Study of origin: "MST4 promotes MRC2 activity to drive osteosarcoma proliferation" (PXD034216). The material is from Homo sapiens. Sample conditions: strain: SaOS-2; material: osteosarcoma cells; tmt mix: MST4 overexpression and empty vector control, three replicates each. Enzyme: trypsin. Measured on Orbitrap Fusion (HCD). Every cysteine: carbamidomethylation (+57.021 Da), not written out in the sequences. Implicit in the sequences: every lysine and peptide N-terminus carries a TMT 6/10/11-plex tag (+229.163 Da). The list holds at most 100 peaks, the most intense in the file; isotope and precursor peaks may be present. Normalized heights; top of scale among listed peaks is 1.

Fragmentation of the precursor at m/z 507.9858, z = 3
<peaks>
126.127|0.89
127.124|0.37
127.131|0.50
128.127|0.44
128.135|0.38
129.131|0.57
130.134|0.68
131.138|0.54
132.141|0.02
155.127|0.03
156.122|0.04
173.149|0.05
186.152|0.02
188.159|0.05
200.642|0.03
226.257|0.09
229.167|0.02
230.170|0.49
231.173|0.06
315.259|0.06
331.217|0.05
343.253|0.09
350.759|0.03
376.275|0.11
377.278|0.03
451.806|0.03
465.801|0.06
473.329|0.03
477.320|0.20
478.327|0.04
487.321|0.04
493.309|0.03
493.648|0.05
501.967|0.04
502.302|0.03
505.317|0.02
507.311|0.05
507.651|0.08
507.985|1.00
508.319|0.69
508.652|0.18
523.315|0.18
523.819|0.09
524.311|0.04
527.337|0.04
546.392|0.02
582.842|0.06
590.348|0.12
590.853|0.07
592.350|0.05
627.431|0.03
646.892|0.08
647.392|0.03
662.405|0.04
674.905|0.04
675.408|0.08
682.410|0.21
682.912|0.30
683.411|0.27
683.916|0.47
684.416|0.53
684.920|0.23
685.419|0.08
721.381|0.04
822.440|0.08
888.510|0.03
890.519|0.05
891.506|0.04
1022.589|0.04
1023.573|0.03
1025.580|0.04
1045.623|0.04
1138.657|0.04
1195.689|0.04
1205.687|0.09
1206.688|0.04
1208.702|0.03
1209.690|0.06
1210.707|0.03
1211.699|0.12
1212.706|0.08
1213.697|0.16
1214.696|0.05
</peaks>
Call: IKTEDTK, probability 99%
Modified residues: only the fixed ones
Chemical formula: C59[13C]12H123N12[15N]3O20
Mass error: -1.8 ppm
Matched intensity: 65%
Bond coverage: 6 of 6
Protein: DNA topoisomerase 1 (TOP1, P11387)
Residues: 152-158
Residues the ladder does not order: none
Fragment matches:
  376.275 y1
  477.320 y2
  592.350 y3
  721.381 y4
  822.440 y5
  590.348 y6^2
  343.253 b1
  350.759 b2^2
  465.801 b4^2
  1045.623 b5
  523.315 b5^2
  315.259 a1
  507.985 precursor^3
  230.170 intact tag
  126.127 reporter
  127.124 reporter
  127.131 reporter
  128.127 reporter
  128.135 reporter
  129.131 reporter
  130.134 reporter
  131.138 reporter
  132.141 reporter+i
  231.173 intact tag+i
  377.278 y1+i
  478.327 y2+i
  508.319 precursor^3+i
  508.652 precursor^3+2i
  523.819 b5^2+i
  590.853 y6^2+i